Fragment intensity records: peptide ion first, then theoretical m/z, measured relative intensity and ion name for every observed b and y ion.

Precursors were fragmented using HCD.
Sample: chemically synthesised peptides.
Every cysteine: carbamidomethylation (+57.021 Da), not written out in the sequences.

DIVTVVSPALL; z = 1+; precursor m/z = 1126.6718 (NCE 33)
    229.118/66.1 b2
    245.186/27.9 y2
    316.223/6.9 y3
    328.187/57.8 b3
    413.276/100.0 y4
    429.234/90.0 b4
    500.308/41.8 y5
    528.303/55.5 b5
    599.376/6.6 y6
    627.371/35.9 b6
    714.403/12.2 b7

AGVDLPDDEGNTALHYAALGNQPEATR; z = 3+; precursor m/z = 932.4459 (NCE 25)
    129.066/0.5 b2
    175.119/0.7 y1
    228.134/3.2 b3
    276.167/0.4 y2
    343.161/15.0 b4
    347.204/0.8 y3
    456.245/19.7 b5
    476.246/0.2 y4
    493.257/0.2 y9^2+
    528.775/0.2 y10^2+
    553.298/0.7 b6
    573.299/3.8 y5
    645.826/0.1 y12^2+
    668.325/0.3 b7
    701.358/0.8 y6
    714.355/1.6 y13^2+
    753.347/0.6 b15^2+
    770.897/0.4 y14^2+
    783.352/0.4 b8
    806.416/0.6 y15^2+
    815.401/1.3 y7
    834.879/0.6 b16^2+
    856.939/0.5 y16^2+
    870.397/0.7 b17^2+
    872.422/5.9 y8
    905.916/1.5 b18^2+
    912.395/0.5 b9
    913.961/0.7 y17^2+
    942.472/3.9 y18^2+
    962.458/0.8 b19^2+
    985.506/2.5 y9
    990.969/0.2 b20^2+
    1006.993/2.8 y19^2+
    1047.990/0.2 b21^2+
    1056.543/2.9 y10
    1064.506/3.2 y20^2+
    1112.019/0.6 b22^2+
    1122.020/3.9 y21^2+
    1127.580/2.9 y11
    1170.546/100.0 y22^2+
    1227.088/5.3 y23^2+
    1255.544/0.2 b13
    1284.602/6.9 y24^2+
    1290.644/2.2 y12
    1362.647/0.1 y26^2+
    1368.628/0.2 b14
    1427.703/1.6 y13
    1540.787/0.4 y14
    1611.824/0.2 y15
    1712.871/0.2 y16

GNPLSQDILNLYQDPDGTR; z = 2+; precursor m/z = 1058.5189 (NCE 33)
    172.072/7.4 b2
    175.119/6.2 y1
    269.124/20.0 b3
    276.167/1.5 y2
    333.188/40.0 y3
    382.208/8.6 b4
    448.215/1.2 y4
    469.241/4.7 b5
    545.268/100.0 y5
    597.299/2.3 b6
    660.295/15.3 y6
    712.326/3.9 b7
    788.353/15.2 y7
    825.410/5.4 b8
    938.494/2.7 b9
    951.417/33.3 y8
    972.987/4.5 y17^2+
    1052.537/1.1 b10
    1064.501/14.6 y9
    1165.621/2.0 b11
    1178.544/27.3 y10
    1291.628/23.2 y11
    1328.684/0.3 b12
    1404.712/8.0 y12
    1519.739/7.9 y13
    1647.797/3.0 y14
    1734.829/5.5 y15

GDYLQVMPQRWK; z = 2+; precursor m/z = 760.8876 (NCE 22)
    147.113/6.5 y1
    333.192/9.7 y2
    336.119/30.9 b3
    449.203/21.9 b4
    489.293/7.5 y3
    536.790/17.1 y8^2+
    577.262/17.3 b5
    593.332/17.7 y9^2+
    594.795/3.9 b10^2+
    617.352/1.9 y4
    674.863/93.8 y10^2+
    676.330/38.5 b6
    687.835/6.4 b11^2+
    714.405/100.0 y5
    732.377/4.0 y11^2+
    807.371/32.3 b7
    845.445/63.2 y6
    944.513/40.3 y7
    1072.572/25.7 y8
    1188.583/10.8 b10
    1374.662/9.4 b11

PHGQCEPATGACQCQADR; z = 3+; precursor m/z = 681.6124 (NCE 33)
    175.119/40.6 y1
    235.119/25.4 b2
    290.146/18.1 y2
    290.618/3.8 b5^2+
    292.140/4.8 b3
    355.140/27.9 b6^2+
    361.183/34.8 y3
    389.169/4.9 y6^2+
    403.666/54.0 b7^2+
    420.199/13.4 b4
    439.185/12.4 b8^2+
    469.184/31.3 y7^2+
    489.242/35.6 y4
    489.709/11.5 b9^2+
    504.703/7.2 y8^2+
    518.219/15.3 b10^2+
    533.214/4.4 y9^2+
    553.738/4.8 b11^2+
    580.230/19.1 b5
    583.737/11.2 y10^2+
    649.272/69.6 y5
    667.782/15.0 y12^2+
    709.272/100.0 b6
    777.331/69.5 y6
    877.346/49.0 b16^2+
    877.362/49.0 b8
    937.361/86.9 y7
    978.410/14.9 b9
    1008.399/28.5 y8
    1035.431/16.3 b10
    1065.420/60.3 y9
    1106.468/22.5 b11
    1166.468/31.1 y10
    1237.505/9.1 y11
    1266.499/6.8 b12
    1334.558/9.6 y12

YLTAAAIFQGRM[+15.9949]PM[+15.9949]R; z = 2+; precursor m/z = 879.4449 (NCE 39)
    175.119/84.0 y1
    277.155/100.0 b2
    322.154/9.9 y2
    378.202/50.6 b3
    449.239/11.8 b4
    520.277/27.8 b5
    591.314/37.4 b6
    704.398/11.3 b7
    979.525/12.3 b9
    1192.647/26.1 b11

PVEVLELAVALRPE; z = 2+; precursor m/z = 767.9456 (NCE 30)
    148.060/0.8 y1
    197.128/45.9 b2
    245.113/26.3 y2
    326.171/100.0 b3
    401.214/22.8 y3
    425.239/74.8 b4
    514.298/18.1 y4
    538.324/24.4 b5
    585.336/42.7 y5
    645.893/17.2 b12^2+
    667.366/30.5 b6
    684.404/43.6 y6
    755.441/68.4 y7
    780.450/15.0 b7
    851.487/13.5 b8
    868.525/47.7 y8
    950.556/4.4 b9
    997.568/58.8 y9
    1021.593/3.3 b10
    1110.652/56.1 y10
    1134.677/0.7 b11
    1209.720/24.5 y11
    1290.778/11.4 b12
    1338.763/34.9 y12
    1437.831/4.4 y13